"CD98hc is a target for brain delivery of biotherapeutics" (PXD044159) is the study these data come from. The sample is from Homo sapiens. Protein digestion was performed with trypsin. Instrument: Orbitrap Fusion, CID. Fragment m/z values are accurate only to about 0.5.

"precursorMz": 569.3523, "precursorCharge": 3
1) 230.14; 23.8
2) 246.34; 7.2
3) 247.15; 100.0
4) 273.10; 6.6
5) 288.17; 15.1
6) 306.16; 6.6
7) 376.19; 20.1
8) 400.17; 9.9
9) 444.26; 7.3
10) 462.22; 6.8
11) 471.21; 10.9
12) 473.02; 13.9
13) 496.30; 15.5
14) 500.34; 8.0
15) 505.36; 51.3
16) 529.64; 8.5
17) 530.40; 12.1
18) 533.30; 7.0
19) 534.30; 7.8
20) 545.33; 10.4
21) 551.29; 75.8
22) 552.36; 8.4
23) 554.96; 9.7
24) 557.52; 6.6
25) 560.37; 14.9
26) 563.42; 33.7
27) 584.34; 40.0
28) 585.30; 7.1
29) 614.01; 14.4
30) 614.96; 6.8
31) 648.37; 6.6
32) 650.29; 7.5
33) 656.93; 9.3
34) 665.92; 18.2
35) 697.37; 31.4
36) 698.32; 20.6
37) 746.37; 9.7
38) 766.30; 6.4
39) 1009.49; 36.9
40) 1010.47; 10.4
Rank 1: (+229.16)-LQIIPTLC(+57.02)HLLR
Probability correct: 0.95
Mods: a TMT 6/10/11-plex tag on the N-terminus and carbamidomethylation on C8
Error: +4.4 ppm
Share of listed intensity explained: 36%
Cleavages seen: 6 of 11
From protein: Gasdermin-E (GSDME, O60443)
Protein's organism: Homo sapiens
Precursor neutral mass: 1705.035 Da
Order not fixed by the main ion series: L1-Q2, P5-L7, C8-L10
Peak identities: y8++ = 505.36, b3 = 584.34, y8 = 1009.49, precursor-H2O+++ = 563.42, b4 = 697.37, y5 = 698.32, y2 = 288.17, b2 = 471.21, y8 iso1 = 1010.47, b3 iso1 = 585.30, b11++ = 766.30